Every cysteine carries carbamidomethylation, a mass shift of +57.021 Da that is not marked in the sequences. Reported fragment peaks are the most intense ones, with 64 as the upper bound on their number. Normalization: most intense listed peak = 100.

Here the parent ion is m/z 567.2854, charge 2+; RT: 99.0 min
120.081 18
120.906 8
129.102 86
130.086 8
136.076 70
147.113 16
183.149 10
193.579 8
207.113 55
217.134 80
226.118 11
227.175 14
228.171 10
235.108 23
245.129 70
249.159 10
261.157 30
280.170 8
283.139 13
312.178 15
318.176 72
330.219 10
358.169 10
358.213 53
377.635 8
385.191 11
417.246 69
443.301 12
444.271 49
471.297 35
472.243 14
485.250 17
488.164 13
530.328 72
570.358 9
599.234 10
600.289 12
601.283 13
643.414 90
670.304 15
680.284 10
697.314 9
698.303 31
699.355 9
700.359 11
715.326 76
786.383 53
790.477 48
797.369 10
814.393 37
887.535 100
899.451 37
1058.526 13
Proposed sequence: AYLSVDFYR
ID confidence: 0.99
Monoisotopic mass: 1132.5553 Da
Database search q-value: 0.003
Protein match: Sodium-dependent dopamine transporter (Slc6a3, Q61327)
Residues: 295-303
Protein's organism: Mus musculus
Fragment annotation:
120.081 18 imm F
120.906 8 ?
129.102 86 ?
130.086 8 ?
136.076 70 imm Y
147.113 16 ?
183.149 10 ?
193.579 8 ?
207.113 55 a2+
217.134 80 ?
226.118 11 ?
227.175 14 ?
228.171 10 ?
235.108 23 b2+
245.129 70 ?
249.159 10 ?
261.157 30 ?
280.170 8 ?
283.139 13 ?
312.178 15 ?
318.176 72 ?
330.219 10 ?
358.169 10 ?
358.213 53 ?
377.635 8 ?
385.191 11 ?
417.246 69 ?
443.301 12 ?
444.271 49 ?
471.297 35 ?
472.243 14 ?
485.250 17 y3+
488.164 13 ?
530.328 72 ?
570.358 9 ?
599.234 10 ?
600.289 12 y4+
601.283 13 ?
643.414 90 ?
670.304 15 ?
680.284 10 ?
697.314 9 ?
698.303 31 ?
699.355 9 y5+
700.359 11 ?
715.326 76 ?
786.383 53 y6+
790.477 48 ?
797.369 10 ?
814.393 37 ?
887.535 100 ?
899.451 37 y7+
1058.526 13 ?
Likely interfering peptide: VKEDENVPFLLVGNK, charge 3, m/z 567.65; its peaks: y1+ 147.113, b2+ 228.171, y2+ 261.157, y3+ 318.176, y4+ 417.246, b4+ 472.243, y5+ 530.328, b5+ 601.283, y6+ 643.414, b6+ 715.326, b7+ 814.393, y8+ 887.535, b9+ 1058.526

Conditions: Origin (species): Mus musculus. Label-free quantitative proteomics of integral membrane fractions from brain and other organs of adult wild-type mice, used to compare the abundance of calcium transport systems (PMCA, NCX, SERCA) across tissues. There is one run per tissue. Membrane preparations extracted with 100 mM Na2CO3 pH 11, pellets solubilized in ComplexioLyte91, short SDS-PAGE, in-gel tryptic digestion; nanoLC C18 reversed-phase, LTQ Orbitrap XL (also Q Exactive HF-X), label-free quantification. Conditions of this sample: genotype: wild type; material: forebrain; extract: integral membrane fraction (carbonate-extracted); time: adult. Enzymatic digestion was performed using trypsin.